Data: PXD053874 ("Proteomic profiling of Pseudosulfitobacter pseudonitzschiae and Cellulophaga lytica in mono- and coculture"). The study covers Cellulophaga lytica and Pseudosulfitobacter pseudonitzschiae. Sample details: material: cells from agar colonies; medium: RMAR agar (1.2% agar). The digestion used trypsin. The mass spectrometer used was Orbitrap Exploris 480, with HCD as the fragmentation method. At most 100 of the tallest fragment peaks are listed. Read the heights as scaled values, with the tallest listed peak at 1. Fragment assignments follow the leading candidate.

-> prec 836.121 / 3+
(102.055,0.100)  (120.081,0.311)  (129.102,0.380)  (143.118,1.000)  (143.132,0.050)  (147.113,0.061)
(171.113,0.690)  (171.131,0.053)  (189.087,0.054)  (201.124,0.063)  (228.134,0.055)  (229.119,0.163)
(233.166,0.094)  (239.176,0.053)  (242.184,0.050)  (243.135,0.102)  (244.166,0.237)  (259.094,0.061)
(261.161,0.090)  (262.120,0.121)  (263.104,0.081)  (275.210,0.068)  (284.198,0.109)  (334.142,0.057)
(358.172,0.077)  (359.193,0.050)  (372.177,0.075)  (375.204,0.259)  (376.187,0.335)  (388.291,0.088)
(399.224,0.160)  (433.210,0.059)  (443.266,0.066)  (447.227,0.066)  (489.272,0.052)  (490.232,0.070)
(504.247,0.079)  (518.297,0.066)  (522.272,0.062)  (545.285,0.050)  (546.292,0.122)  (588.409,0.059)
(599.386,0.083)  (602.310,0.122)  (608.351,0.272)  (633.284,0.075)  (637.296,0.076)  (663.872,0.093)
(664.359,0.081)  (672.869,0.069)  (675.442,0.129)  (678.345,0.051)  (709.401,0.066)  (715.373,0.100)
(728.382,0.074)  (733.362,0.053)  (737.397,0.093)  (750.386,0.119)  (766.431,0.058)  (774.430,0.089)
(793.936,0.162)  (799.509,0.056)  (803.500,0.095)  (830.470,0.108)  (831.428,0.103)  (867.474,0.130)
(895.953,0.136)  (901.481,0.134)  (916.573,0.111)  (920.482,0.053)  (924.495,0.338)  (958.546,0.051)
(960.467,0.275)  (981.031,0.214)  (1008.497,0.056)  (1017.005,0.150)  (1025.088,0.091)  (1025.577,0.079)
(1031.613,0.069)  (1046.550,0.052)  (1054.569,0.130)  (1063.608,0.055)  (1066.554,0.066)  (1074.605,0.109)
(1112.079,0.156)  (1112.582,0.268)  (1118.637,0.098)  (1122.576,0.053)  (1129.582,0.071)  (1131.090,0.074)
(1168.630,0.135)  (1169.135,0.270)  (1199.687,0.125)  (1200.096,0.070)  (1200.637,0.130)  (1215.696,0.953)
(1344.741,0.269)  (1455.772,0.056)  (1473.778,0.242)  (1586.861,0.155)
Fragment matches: a2 (143.118), y11 (1215.696), b2 (171.113), y1-H2O (129.102), y16++ (924.495), int. LDF (376.187), imm(F) (120.081), y11++ (608.351), y20++ isotope (1169.135), y12 (1344.741), y19++ isotope (1112.582), int. FIN (375.204), y13 (1473.778), y17++ (981.031), int. LD (229.119), y14++ (793.936), b4 (399.224), y19++ (1112.079), y14 (1586.861), y20++ (1168.630), y15++ (867.474), y18++ (1054.569), y6 (675.442), b5 (546.292), int. NF (262.120), y8 (916.573), b3 (284.198), int. LE (243.135), imm(E) (102.055), y10 (1118.637), y7 (803.500), int. FI-CO (233.166), y13++ (737.397), y12-H2O++ (663.872), int. FI (261.161), y3 (388.291), y12-NH3++ (664.359), int. DF (263.104), int. NFLE (504.247), int. LEE (372.177), y13-H2O++ (728.382), int. DFIN (490.232), y9 (1031.613), y12++ (672.869), y2 (275.210), a5 (518.297), int. SI (201.124), int. FINF (522.272), y1 (147.113), int. EE (259.094), y5 (588.409), y13-H2O (1455.772), int. IN (228.134), b8 (920.482), int. LDFI (489.272), int. LK (242.184)
Best match: AVLDFINFLEEPSDLQSSILKK (99%)
PTMs: none
Formula: C115H184N26O36
Cleavages seen: 19 of 21
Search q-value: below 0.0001
Neutral mass: 2505.341 Da
Residues whose order the peaks leave open: A1-V2, S18-I19